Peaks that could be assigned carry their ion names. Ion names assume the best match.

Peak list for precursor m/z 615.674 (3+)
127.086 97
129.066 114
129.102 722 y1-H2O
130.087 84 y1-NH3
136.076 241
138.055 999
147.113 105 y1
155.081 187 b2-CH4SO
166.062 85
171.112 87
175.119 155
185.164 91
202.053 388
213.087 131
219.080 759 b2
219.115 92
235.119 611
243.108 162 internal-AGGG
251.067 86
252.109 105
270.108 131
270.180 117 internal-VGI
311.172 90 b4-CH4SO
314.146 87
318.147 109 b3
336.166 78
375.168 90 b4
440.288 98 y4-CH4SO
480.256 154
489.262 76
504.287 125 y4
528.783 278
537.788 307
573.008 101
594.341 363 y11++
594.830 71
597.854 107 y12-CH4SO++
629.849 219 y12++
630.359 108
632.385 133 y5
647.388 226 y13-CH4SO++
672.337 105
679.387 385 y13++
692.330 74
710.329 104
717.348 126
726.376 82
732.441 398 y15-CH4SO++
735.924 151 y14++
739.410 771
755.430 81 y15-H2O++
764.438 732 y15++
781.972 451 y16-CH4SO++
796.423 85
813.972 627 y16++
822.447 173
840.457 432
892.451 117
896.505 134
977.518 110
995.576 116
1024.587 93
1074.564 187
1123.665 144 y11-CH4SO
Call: AM[+15.9949]VGIVAGGGRIDKPM[+15.9949]LK
Est. probability: 0.99
Calculated monoisotopic mass: 1844.0012 Da; Explained intensity: 47%; Precursor neutral mass: 1844.000 Da

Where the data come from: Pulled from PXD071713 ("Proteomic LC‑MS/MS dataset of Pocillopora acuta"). Organism: Pocillopora acuta. The study asks which coral proteins change at the onset of metamorphosis, from swimming planula to the metamorphosis-committed settler (stage 4). Pools of larvae from distinct brooding Pocillopora acuta parent colonies were sampled at both stages to consider maternal carry-over effects. Sample conditions: material: whole larvae (pool of 10); time: planula larva. Cleavage enzyme: trypsin. Which instrument and fragmentation? Q Exactive HF and HCD.